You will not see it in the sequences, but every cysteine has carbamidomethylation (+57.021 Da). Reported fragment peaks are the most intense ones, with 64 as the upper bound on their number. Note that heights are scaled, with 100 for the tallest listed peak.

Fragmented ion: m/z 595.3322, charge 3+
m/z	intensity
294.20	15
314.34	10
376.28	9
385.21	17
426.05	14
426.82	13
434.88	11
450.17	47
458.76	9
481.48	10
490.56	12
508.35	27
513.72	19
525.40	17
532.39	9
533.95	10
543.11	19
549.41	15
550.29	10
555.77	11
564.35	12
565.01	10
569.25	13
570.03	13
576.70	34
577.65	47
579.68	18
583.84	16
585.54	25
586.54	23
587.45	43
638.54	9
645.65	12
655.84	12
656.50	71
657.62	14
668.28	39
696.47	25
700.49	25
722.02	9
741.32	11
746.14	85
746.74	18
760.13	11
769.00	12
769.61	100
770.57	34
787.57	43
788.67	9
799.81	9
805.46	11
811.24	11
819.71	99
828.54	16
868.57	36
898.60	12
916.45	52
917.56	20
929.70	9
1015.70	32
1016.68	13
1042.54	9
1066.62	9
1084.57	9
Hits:
- RNNGTLLVQ(deam)SLHGVFK	99%
Formula: C79H130N24O23
Theoretical neutral mass: 1782.9741 Da
Intensity explained: 62%
Bond coverage: 11 of 15
Observed mass: 1782.975 Da
Annotation: 294.20: y2; 385.21: b3; 434.88: b8²⁺; 450.17: y4; 508.35: y9²⁺; 525.40: b5-H2O; 565.01: y10²⁺; 587.45: y5; 656.50: b6; 657.62: b6 M+1; 668.28: b12²⁺; 696.47: b13²⁺; 700.49: y6 or y13²⁺; 746.14: b14²⁺; 769.61: b7; 770.57: b7 M+1; 787.57: y7; 788.67: y7 M+1; 819.71: b15²⁺; 868.57: b8; 916.45: y8; 917.56: y8 M+1; 1015.70: y9; 1016.68: y9 M+1; 1084.57: b10

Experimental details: Cleaved with trypsin. Note that the data were acquired on LTQ Orbitrap with CID fragmentation. Fragment tolerance: 0.5 m/z.